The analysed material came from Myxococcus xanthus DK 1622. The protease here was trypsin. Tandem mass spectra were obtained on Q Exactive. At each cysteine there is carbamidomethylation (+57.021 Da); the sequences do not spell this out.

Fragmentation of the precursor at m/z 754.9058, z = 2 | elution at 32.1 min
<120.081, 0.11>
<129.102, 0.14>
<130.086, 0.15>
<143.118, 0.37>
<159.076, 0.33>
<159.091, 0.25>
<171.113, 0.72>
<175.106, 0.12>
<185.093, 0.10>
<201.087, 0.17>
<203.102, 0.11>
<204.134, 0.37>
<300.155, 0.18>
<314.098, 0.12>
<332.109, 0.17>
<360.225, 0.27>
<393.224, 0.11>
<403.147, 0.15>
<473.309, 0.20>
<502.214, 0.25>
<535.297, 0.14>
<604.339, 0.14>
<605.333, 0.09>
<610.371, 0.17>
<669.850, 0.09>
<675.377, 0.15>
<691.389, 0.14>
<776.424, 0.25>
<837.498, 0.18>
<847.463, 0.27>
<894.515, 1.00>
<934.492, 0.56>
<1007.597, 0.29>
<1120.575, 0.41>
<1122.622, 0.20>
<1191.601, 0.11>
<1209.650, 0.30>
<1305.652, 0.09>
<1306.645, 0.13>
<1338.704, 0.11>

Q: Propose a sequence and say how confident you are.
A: VAESDIGGGLHLGVGK - near certain

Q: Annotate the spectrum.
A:
894.515 y10
171.113 b2
204.134 y2
143.118 a2
1209.650 y13
1007.597 y11
360.225 y4
502.214 b5
473.309 y5
1122.622 y12
837.498 y9
300.155 b3
332.109 int(ESD)
610.371 y6
201.087 int(AE)
403.147 int(AESD)
130.086 y1-NH3
129.102 y1-H2O
314.098 int(ESD-H2O)
1338.704 y14
605.333 y13^2
669.850 y14^2

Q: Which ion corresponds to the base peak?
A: The ion observed at m/z 894.515 is y10. It represents the last 10 residues (GGGLHLGVGK), charge 1+.

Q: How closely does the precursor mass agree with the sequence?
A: The calculated value is m/z 754.9070, and the resulting error is -1.6 ppm.

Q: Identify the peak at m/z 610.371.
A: Ion: y6. m/z: 610.371. Corresponds to the last 6 residues (HLGVGK), charge 1+.